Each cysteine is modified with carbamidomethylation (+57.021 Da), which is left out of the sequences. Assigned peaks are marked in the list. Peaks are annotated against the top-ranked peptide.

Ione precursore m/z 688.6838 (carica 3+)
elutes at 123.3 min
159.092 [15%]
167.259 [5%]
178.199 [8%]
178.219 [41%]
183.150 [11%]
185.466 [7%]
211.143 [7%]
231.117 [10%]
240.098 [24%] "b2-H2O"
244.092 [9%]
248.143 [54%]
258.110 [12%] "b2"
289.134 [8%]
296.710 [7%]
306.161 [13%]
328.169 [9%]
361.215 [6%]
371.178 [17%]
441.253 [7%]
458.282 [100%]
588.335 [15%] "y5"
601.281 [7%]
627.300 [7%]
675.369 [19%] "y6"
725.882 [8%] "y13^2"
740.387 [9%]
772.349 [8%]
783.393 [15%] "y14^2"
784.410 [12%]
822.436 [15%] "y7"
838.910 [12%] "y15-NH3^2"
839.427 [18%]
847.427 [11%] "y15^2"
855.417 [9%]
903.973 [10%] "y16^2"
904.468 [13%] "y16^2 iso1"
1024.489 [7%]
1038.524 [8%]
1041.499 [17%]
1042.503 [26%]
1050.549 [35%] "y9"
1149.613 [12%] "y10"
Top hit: EQLQDMGLVDLFSPEKSK, 0.99
Modified residues: none
Chemical formula: C90H146N22O31S
Precursor error: +2.5 ppm
Intensity explained: 30%
Bond coverage: 9 of 17
Residues whose order the peaks leave open: E1-Q2, M6-L8, D10-L11, P14-K18

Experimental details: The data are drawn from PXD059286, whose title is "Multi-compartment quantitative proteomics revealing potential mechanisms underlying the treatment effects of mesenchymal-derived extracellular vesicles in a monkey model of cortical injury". Sample species: Macaca mulatta. Sample details: material: depleted plasma; health: cortical injury of primary motor cortex; time: 14 days after injury (before second infusion). Proteins were cut into peptides with trypsin. The fragmentation method was HCD, and the measurements were made on Orbitrap Fusion Lumos.